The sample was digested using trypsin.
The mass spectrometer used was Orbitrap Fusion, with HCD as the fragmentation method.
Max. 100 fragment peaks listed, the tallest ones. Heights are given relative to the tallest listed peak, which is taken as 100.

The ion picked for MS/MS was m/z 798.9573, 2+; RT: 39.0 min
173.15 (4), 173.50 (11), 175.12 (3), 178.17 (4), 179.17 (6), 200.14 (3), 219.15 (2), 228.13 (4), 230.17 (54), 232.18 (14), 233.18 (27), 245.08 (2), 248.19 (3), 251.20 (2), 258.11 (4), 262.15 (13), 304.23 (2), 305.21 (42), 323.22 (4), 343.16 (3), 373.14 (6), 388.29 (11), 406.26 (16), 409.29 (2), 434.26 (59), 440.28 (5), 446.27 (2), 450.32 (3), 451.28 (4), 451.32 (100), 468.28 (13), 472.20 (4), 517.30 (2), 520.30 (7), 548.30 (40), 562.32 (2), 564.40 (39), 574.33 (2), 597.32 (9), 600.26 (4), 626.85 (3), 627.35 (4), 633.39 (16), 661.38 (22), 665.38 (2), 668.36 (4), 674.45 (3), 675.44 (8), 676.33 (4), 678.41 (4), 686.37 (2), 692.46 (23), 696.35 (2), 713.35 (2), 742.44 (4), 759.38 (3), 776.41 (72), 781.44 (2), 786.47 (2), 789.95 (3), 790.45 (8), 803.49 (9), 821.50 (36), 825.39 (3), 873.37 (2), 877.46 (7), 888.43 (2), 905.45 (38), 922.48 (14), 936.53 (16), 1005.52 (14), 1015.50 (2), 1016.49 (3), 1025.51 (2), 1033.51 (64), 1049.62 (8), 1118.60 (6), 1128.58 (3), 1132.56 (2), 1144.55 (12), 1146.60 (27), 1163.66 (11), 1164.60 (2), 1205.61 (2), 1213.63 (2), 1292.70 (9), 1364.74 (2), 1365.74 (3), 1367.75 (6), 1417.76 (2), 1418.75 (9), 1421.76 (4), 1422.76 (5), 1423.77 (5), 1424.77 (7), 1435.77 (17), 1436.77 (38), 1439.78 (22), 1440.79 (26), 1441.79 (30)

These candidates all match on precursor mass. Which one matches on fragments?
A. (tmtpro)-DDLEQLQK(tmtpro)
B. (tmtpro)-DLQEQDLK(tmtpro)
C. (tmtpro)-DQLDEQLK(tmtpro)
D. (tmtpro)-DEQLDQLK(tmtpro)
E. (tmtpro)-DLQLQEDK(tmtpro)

Chosen: C ((tmtpro)-DQLDEQLK(tmtpro)). How many b and y ions match? 4 for A, 6 for B, 12 for C, 6 for D and 4 for E.

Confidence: 0.99
Peak annotations: [(451.32, "y1"), (776.41, "b4"), (1033.51, "b6"), (305.21, "intact tag"), (548.30, "b2"), (564.40, "y2"), (905.45, "b5"), (821.50, "y4"), (1146.60, "b7"), (692.46, "y3"), (661.38, "b3"), (936.53, "y5"), (633.39, "a3"), (1005.52, "a6"), (803.49, "y4-H2O"), (790.45, "precursor-NH3++"), (675.44, "y3-NH3"), (1049.62, "y6"), (520.30, "a2"), (877.46, "a5"), (373.14, "int(DEQ)"), (1118.60, "a7"), (258.11, "int(EQ)"), (1016.49, "b6-NH3"), (674.45, "y3-H2O"), (759.38, "b4-NH3"), (789.95, "precursor-H2O++"), (1128.58, "b7-H2O"), (1015.50, "b6-H2O"), (245.08, "int(DE)"), (888.43, "b5-NH3")]